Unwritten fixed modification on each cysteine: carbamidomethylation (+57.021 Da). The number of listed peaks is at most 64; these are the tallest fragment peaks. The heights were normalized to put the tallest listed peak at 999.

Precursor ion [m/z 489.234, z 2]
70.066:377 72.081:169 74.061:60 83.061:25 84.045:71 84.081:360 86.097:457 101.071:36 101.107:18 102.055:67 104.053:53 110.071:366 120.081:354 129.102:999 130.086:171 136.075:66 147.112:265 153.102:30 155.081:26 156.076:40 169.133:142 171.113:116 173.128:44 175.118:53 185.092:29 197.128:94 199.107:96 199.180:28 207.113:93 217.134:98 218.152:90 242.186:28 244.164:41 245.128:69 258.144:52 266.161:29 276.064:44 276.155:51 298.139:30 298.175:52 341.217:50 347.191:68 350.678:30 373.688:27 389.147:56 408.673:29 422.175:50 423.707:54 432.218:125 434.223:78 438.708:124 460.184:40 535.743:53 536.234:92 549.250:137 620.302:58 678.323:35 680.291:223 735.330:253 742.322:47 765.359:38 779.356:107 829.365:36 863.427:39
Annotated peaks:
- y1 +K, 147.112
- y2 +A, 218.152
- y3 +E, 347.191
- y4 +S, 434.223
- y5 +N[+0.9840], 549.250
- y6 +M, 680.291
- y7 +V, 779.356
- y8(2+) +P, 438.708
- b2 +TP, 199.107
- b3 +V, 298.175
- y1-H2O, 129.102
- y1-NH3, 130.086
- a1, 74.061
- a2, 171.113
- immonium P, 70.066
- immonium V, 72.081
- immonium E-H2O, 84.045
- immonium K-NH3, 84.081
- immonium K, 101.107
- immonium E, 102.055
- immonium M, 104.053
Leading candidate: TPVMN[+0.9840]SEAK, 0.99
PTMs: deamidation on N5
Molecular formula: C40H68N10O16S
Theoretical neutral mass: 976.4535 Da
Bonds covered: 8 of 8
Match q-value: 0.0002
Protein match: WD repeat-containing protein 43 (Wdr43, Q6ZQL4)
Position in protein: 393-401
Order not fixed by the main ion series: none

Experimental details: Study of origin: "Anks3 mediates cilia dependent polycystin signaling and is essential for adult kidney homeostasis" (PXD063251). The material is from Mus musculus. Recorded for this sample: strain: Pkd1 flox/flox; Pax8rtTA; TetOCre; material: primary kidney cell culture; extract: anti-Anks3 immunoprecipitate, 75 kDa gel band. Cleaved with trypsin. Acquisition instrument: Q Exactive Plus.